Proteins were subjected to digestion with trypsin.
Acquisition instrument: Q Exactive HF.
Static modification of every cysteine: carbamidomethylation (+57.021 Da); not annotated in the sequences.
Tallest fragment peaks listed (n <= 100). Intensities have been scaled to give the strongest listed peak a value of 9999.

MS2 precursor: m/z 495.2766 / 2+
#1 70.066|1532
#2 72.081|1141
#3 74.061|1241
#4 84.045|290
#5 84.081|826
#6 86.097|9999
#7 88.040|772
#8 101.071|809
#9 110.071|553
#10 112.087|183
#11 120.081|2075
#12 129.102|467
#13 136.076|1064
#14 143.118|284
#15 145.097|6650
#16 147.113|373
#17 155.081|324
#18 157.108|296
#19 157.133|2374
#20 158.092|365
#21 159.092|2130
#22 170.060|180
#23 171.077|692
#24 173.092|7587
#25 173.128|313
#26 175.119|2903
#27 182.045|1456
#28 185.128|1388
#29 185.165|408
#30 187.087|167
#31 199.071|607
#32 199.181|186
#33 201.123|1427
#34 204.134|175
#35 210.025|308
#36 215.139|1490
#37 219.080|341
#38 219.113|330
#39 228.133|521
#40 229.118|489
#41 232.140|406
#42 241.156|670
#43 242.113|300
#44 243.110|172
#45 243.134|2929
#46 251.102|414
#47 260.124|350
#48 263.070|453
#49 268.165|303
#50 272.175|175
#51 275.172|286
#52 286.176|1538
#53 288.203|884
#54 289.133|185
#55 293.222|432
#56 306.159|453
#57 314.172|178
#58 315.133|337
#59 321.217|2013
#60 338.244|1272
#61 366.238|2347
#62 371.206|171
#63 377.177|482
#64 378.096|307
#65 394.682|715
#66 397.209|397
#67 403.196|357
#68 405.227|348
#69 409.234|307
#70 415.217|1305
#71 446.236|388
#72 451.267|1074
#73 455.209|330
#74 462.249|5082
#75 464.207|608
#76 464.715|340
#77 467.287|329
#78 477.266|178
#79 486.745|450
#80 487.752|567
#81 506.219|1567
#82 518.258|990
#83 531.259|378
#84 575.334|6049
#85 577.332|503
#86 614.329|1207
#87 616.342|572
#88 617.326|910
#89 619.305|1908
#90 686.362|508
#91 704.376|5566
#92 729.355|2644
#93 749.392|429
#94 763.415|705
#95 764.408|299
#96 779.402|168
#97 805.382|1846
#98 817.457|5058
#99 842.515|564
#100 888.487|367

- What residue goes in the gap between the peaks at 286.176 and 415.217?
  The distance between the peaks is 129.041, which fits the residue mass of glutamate (E), 129.043.

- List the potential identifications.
  * TALEIGVMR [confident, 99%]

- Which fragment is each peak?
  y1 = 175.119, y2 = 306.159, y3 = 405.227, y4 = 462.249, y5 = 575.334, y6 = 704.376, y7 = 817.457, y7++ = 409.234, b2 = 173.092, b3 = 286.176, b4 = 415.217, y1-H2O = 157.108, y1-NH3 = 158.092, y2-NH3 = 289.133, y6-H2O = 686.362, b2-H2O = 155.081, b3-H2O = 268.165, b4-H2O = 397.209, a1 = 74.061, a2 = 145.097, int(AL-CO) = 157.133, int(AL) = 185.128, int(LE-CO) = 215.139, int(LE) = 243.134, int(ALE) = 314.172, Imm-V = 72.081, Imm-E-H2O = 84.045, Imm-L/I = 86.097, Imm-R-NH3 = 112.087

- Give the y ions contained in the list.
  y1, y2, y3, y4, y5, y6 and y7.